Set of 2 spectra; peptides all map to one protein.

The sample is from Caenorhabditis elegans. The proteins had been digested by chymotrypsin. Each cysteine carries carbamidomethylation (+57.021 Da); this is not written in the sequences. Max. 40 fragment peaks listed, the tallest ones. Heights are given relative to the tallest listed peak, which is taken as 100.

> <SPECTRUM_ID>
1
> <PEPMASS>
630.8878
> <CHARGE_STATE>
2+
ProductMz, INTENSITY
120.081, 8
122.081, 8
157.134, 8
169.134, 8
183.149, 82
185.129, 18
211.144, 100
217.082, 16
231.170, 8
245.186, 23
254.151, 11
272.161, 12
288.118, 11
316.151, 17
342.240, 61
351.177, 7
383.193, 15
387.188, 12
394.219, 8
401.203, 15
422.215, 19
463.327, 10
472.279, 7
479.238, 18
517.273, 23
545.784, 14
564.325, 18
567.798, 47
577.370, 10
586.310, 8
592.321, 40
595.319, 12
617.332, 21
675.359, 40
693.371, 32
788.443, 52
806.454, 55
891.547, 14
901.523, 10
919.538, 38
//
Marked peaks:
183.149  internal IP-CO
211.144  internal IP
245.186  y2
254.151  internal GIT-H2O
272.161  internal GIT
342.240  y3
351.177  b4
394.219  a5
422.215  b5
479.238  b6
564.325  a7
592.321  b7
675.359  b8-H2O
693.371  b8
788.443  b9-H2O
806.454  b9
891.547  a10
901.523  b10-H2O
919.538  b10
Match: VGGHAGITIIPLL (99%)

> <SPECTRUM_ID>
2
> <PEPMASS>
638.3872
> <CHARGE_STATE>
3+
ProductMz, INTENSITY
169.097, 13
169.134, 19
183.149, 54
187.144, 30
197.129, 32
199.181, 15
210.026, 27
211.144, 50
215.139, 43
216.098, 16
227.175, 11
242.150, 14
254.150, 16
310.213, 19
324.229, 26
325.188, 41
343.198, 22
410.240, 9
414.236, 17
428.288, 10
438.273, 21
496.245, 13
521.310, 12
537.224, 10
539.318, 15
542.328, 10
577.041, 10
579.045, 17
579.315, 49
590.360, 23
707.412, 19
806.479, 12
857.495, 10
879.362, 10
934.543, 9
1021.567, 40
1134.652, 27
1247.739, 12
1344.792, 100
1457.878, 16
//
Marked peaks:
183.149  internal IP-CO
187.144  internal IT-CO
197.129  internal IT-H2O
199.181  internal II-CO
211.144  internal IP
215.139  internal IT
216.098  internal SQ
227.175  internal II
242.150  b3
324.229  internal IIP
325.188  b4-H2O
343.198  b4
414.236  internal KPST
438.273  b5-H2O
539.318  internal PLLSQ
579.315  y5
707.412  y6
806.479  y7
934.543  y8
1021.567  y9
1134.652  y10
1247.739  y11
1344.792  y12
1457.878  y13
Match: AGITIIPLLSQVKPSTKF (99%)

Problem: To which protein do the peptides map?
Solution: Malate dehydrogenase, mitochondrial (mdh-2, O02640).

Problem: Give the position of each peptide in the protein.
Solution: VGGHAGITIIPLL (201-213), AGITIIPLLSQVKPSTKF (205-222).

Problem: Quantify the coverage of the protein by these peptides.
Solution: Residue count: 22 covered of 341 total (6%).